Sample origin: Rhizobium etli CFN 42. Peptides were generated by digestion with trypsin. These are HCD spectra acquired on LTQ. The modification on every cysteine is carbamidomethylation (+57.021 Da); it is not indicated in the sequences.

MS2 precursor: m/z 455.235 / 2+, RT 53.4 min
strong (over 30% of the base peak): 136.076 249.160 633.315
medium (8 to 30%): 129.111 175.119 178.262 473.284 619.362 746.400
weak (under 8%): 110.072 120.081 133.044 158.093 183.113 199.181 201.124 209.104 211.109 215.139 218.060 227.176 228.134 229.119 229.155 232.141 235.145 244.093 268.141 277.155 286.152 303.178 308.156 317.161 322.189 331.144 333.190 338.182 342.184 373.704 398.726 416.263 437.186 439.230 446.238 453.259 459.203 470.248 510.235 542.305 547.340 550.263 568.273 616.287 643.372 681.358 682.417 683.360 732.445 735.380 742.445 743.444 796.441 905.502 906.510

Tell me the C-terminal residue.
It is arginine (R).

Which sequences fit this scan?
1. YICGLQR 99%

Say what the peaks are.
- y1, 175.119
- y2, 303.178
- y3, 416.263
- y4, 473.284
- y5, 633.315
- y5++, 317.161
- y6, 746.400
- y6++, 373.704
- b2, 277.155
- b3, 437.186
- y1-NH3, 158.093
- y2-NH3, 286.152
- y5-NH3, 616.287
- a2, 249.160
- CG internal, 218.060
- ICG internal, 331.144
- CGLQ internal, 459.203
- immonium C(cam), 133.044
- immonium Y, 136.076